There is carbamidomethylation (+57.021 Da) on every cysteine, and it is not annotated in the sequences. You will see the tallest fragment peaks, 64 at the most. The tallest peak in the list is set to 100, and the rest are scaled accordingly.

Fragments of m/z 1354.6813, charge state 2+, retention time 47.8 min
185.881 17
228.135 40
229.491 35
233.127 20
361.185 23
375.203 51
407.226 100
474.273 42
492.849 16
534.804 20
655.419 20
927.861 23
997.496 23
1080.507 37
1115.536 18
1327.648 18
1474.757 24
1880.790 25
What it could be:
1) INFVLLEENYFDTIEFNSIPYK: weak, 60%
Neutral mass: 2707.348 Da
What each peak is: 228.135 -> b2, 361.185 -> int. NFV, 375.203 -> b3, 407.226 -> y3, 474.273 -> b4, 997.496 -> y8

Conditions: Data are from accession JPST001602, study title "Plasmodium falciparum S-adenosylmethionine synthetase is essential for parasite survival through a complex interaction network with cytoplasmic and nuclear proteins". Experimental condition: organism: Plasmodium falciparum; strain: NF54; extract: streptavidin pull-down of biotinylated proteins; method: nanoLC-MS/MS Orbitrap Exploris 480 DDA positive mode. Digest: trypsin. Fragmentation used: HCD.